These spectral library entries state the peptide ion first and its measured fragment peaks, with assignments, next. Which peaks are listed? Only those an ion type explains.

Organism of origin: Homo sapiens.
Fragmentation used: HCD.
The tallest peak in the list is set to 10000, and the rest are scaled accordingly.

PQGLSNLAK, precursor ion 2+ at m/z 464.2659
#1 {129.103, 793} y1-H2O+
#2 {130.086, 811} y1-NH3+
#3 {147.113, 2421} y1+
#4 {198.124, 2362} a2+
#5 {218.150, 1192} y2+
#6 {226.118, 4050} b2+
#7 {283.142, 601} b3+
#8 {315.165, 481} LSN internal
#9 {331.234, 481} y3+
#10 {406.734, 1796} y8-H2O++
#11 {445.276, 521} y4+
#12 {455.753, 3447} p-NH3++
#13 {532.310, 1781} y5+
#14 {597.301, 1912} b6+
#15 {702.412, 10000} y7+
#16 {710.385, 900} b7+
#17 {813.450, 3687} y8-NH3+
#18 {830.471, 2217} y8+
Certainty: very strong, 99%

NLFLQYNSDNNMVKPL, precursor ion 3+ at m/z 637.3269
#1 {120.082, 2510} Imm-F
#2 {136.077, 1553} Imm-Y
#3 {200.141, 5786} a2+
#4 {226.157, 432} KP internal
#5 {228.136, 2805} b2+
#6 {228.171, 755} VK internal
#7 {229.096, 538} NN internal
#8 {229.157, 10000} y2+
#9 {233.167, 1151} LF-CO internal
#10 {242.152, 715} LQ internal
#11 {246.092, 405} NM internal
#12 {261.162, 991} LF internal
#13 {278.116, 733} YN internal
#14 {339.242, 434} y3-H2O+
#15 {345.163, 478} NMV internal
#16 {347.211, 325} a3+
#17 {357.253, 3564} y3+
#18 {358.180, 416} b3-NH3+
#19 {360.138, 552} NNM internal
#20 {375.206, 5000} b3+
#21 {389.221, 1024} FLQ internal
#22 {431.155, 302} NSDN internal
#23 {456.323, 1306} y4+
#24 {459.206, 301} NNMV internal
#25 {475.168, 314} DNNM internal
#26 {488.291, 984} b4+
#27 {587.363, 727} y5+
#28 {599.324, 302} b5-NH3+
#29 {616.346, 752} b5+
#30 {701.413, 402} y6+
#31 {762.388, 324} b6-NH3+
#32 {779.412, 540} b6+
#33 {798.421, 312} y7-NH3+
#34 {815.454, 520} y7+
#35 {930.482, 415} y8+
#36 {1000.493, 241} y9-NH3+
#37 {1017.517, 749} y9+
#38 {1114.537, 308} y10-NH3+
#39 {1131.554, 316} y10+
#40 {1294.613, 255} y11+
Certainty: very strong, 99%

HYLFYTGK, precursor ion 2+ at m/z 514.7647
#1 {110.072, 8393} Imm-H
#2 {129.103, 2166} y1-H2O+
#3 {130.087, 949} y1-NH3+
#4 {136.076, 1598} Imm-Y
#5 {147.113, 2284} y1+
#6 {186.125, 1154} y2-H2O+
#7 {204.135, 3268} y2+
#8 {273.135, 4894} a2+
#9 {287.174, 315} y3-H2O+
#10 {301.130, 9112} b2+
#11 {305.183, 2477} y3+
#12 {396.203, 1496} b3-H2O+
#13 {404.197, 342} b6-H2O++
#14 {414.217, 964} b3+
#15 {468.247, 1476} y4+
#16 {561.286, 1510} b4+
#17 {615.317, 2250} y5+
#18 {724.345, 1543} b5+
#19 {728.399, 10000} y6+
#20 {807.388, 985} b6-H2O+
#21 {825.402, 824} b6+
#22 {882.422, 863} b7+
#23 {891.463, 8883} y7+
Certainty: very strong, 99%